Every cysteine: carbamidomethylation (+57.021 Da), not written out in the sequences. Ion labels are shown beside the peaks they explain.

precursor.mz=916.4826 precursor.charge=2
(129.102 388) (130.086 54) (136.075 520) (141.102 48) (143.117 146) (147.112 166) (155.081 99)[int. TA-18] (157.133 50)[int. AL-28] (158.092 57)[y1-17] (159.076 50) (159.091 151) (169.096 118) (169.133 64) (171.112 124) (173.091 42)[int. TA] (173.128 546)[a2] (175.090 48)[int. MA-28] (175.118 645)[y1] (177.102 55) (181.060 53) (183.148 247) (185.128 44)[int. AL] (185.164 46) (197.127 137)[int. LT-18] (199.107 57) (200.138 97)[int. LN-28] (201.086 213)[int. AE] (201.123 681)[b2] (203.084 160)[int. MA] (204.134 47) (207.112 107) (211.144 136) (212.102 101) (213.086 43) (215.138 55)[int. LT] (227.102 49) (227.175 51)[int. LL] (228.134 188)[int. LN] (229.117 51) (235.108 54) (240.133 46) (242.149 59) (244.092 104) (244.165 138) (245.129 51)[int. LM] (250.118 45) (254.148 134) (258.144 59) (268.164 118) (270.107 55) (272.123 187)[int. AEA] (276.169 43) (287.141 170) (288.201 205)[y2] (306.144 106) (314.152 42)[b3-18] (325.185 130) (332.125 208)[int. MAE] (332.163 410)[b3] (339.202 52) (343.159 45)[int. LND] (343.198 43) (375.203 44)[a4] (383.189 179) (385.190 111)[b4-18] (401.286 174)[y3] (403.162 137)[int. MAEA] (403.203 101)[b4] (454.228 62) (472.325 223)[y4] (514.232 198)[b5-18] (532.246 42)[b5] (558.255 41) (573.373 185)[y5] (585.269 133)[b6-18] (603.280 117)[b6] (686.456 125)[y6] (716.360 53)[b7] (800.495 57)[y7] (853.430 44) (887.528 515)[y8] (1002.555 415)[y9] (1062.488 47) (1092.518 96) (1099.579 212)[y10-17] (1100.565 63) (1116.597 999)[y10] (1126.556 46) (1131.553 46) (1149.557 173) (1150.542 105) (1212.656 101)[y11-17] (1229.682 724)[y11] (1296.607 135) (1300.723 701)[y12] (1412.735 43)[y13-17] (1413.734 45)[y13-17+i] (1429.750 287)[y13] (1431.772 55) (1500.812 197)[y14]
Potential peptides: {"SLMAEALNDSNLTALLR": 0.99}
Mods: none
Theoretical neutral mass: 1830.9509 Da
Precursor error: -0.2 ppm
Intensity explained: 66%
Source protein: Uncharacterized protein (PTTT1_LOCUS2780, A0A8J9WZL0)
Location: 192-208
Protein's organism: Phaeodactylum tricornutum

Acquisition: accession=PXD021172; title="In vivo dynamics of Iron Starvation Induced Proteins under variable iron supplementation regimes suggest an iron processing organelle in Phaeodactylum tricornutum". The sample comes from Phaeodactylum tricornutum. Sample conditions: material: cells. The protease used was trypsin. The data come from Q Exactive Plus.